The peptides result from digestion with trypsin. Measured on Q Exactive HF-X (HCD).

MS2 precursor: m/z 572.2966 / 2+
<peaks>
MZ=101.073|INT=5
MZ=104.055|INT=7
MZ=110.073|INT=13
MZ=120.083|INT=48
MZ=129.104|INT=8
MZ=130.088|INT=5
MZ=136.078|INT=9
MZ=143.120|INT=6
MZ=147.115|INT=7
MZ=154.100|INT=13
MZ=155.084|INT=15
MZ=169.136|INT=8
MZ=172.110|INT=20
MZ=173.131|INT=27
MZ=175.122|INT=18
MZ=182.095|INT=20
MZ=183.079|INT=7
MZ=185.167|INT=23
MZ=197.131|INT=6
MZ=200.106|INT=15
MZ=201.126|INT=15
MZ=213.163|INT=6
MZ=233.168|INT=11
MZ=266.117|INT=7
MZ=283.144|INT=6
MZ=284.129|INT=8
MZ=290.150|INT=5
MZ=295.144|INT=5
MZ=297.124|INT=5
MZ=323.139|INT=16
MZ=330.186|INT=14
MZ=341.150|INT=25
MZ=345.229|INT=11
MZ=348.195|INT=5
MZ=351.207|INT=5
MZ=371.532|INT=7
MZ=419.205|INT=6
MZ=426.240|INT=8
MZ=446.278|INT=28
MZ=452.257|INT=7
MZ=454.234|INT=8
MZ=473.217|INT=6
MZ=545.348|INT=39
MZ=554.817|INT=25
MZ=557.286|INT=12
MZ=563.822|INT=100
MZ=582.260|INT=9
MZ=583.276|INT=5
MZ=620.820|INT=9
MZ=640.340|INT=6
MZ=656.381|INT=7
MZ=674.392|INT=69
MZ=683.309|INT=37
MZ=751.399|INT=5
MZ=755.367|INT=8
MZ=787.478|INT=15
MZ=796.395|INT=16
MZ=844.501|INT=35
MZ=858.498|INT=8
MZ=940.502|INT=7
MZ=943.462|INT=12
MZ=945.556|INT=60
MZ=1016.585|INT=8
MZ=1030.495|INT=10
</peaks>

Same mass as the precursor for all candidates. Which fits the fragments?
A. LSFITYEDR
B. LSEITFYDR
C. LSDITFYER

The answer is A.

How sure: confident, 99%
Fragment annotation: 175.122 is y1, 290.150 is y2, 582.260 is y4, 683.309 is y5, 796.395 is y6, 943.462 is y7, 1030.495 is y8, 201.126 is b2, 348.195 is b3, 330.186 is b3-H2O, 173.131 is a2, 120.083 is imm(F), 136.078 is imm(Y)
Apparently also in the isolation window: QGIHPEYHPVVFMDSTTGFK (4+, m/z 573.29): 147.115 is y1, 351.207 is y3, 452.257 is y4, 640.340 is y6, 755.367 is y7